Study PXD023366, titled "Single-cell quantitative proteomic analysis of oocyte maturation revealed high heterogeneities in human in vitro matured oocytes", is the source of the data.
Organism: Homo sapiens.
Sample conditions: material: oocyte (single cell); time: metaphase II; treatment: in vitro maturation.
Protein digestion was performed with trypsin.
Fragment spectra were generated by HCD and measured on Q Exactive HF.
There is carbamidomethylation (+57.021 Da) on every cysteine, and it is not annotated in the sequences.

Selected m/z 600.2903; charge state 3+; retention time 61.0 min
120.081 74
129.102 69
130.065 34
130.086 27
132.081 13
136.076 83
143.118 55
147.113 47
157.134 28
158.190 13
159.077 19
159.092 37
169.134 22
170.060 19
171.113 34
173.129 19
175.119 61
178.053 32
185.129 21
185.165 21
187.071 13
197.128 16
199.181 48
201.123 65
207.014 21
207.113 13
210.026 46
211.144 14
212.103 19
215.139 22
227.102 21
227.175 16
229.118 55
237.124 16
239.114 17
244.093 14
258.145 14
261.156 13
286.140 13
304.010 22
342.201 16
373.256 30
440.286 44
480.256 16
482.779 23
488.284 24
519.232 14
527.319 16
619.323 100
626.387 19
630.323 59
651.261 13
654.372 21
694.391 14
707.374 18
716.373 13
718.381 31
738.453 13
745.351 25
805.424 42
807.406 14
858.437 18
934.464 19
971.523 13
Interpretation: YTEGAELTESVMDVVR 0.99
Chemical formula: C76H123N19O29S; Precursor mass error: +2.0 ppm; Backbone bonds with an ion: 7 of 15; Protein: Tubulin beta 8B (TUBB8B, A6NNZ2); Position in protein: 106-121; Species: Homo sapiens; Stretches of unproven order: Y1-E6, L7-T8, S10-V11
Fragment assignments:
120.081 74 unknown
129.102 69 unknown
130.065 34 unknown
130.086 27 unknown
132.081 13 unknown
136.076 83 imm Y
143.118 55 unknown
147.113 47 unknown
157.134 28 unknown
158.190 13 unknown
159.077 19 unknown
159.092 37 unknown
169.134 22 unknown
170.060 19 unknown
171.113 34 unknown
173.129 19 unknown
175.119 61 y1
178.053 32 unknown
185.129 21 unknown
185.165 21 unknown
187.071 13 unknown
197.128 16 unknown
199.181 48 unknown
201.123 65 unknown
207.014 21 unknown
207.113 13 unknown
210.026 46 unknown
211.144 14 unknown
212.103 19 unknown
215.139 22 unknown
227.102 21 unknown
227.175 16 unknown
229.118 55 unknown
237.124 16 a2
239.114 17 unknown
244.093 14 unknown
258.145 14 unknown
261.156 13 unknown
286.140 13 unknown
304.010 22 unknown
342.201 16 unknown
373.256 30 y3
440.286 44 unknown
480.256 16 unknown
482.779 23 unknown
488.284 24 y4
519.232 14 unknown
527.319 16 unknown
619.323 100 y5
626.387 19 unknown
630.323 59 y11-18^2+
651.261 13 b6
654.372 21 unknown
694.391 14 unknown
707.374 18 unknown
716.373 13 unknown
718.381 31 unknown
738.453 13 unknown
745.351 25 unknown
805.424 42 y7
807.406 14 unknown
858.437 18 unknown
934.464 19 y8
971.523 13 unknown